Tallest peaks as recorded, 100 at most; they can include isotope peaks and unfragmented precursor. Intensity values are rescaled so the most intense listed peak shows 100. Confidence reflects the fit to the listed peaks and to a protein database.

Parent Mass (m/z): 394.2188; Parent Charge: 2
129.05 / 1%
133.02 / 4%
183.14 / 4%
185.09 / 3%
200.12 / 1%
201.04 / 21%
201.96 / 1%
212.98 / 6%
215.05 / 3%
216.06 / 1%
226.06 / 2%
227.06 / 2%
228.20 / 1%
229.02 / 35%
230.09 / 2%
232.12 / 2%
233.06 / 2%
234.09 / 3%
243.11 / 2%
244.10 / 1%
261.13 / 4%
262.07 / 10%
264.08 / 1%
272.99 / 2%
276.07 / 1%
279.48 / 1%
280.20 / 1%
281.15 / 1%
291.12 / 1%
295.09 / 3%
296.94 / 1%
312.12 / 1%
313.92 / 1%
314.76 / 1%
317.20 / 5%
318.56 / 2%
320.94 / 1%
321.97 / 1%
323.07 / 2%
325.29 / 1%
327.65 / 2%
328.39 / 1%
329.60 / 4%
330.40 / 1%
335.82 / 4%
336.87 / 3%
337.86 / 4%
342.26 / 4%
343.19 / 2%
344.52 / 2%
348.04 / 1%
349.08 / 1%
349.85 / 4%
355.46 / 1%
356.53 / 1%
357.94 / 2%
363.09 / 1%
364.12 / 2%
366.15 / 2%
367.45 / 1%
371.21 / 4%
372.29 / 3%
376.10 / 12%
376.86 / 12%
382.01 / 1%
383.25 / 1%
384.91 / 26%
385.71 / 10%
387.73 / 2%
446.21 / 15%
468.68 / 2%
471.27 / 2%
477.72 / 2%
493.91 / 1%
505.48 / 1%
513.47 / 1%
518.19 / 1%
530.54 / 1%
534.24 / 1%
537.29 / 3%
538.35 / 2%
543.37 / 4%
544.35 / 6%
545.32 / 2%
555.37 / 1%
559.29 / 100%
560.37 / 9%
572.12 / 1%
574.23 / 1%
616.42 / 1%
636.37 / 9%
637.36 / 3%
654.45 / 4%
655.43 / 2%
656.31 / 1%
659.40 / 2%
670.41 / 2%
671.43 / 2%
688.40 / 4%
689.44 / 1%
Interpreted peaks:
  317.20 y(3)
  446.21 y(4)
  559.29 y(5)
  688.40 y(6)
  229.02 b(2)
  342.26 b(3)
  201.04 a(2)
  560.37 y(5) isotope
  689.44 y(6) isotope
Possible peptides: {"VEIERAA": 0.99}
Chemical formula: C33H58N10O12
Explained intensity: 44%
Bonds covered: 4 of 6
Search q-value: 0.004
Termini: one end was not made by the enzyme
Order not fixed by the main ion series: R5-A7

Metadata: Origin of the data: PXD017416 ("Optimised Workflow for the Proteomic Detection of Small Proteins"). Experimental condition: organism: Bacillus subtilis; strain: 168 trp+; material: cells; extract: Arg-C digest; method: LTQ Orbitrap Elite, CID. These are CID spectra. Fragments were measured at unit resolution, so match them within 0.5 m/z.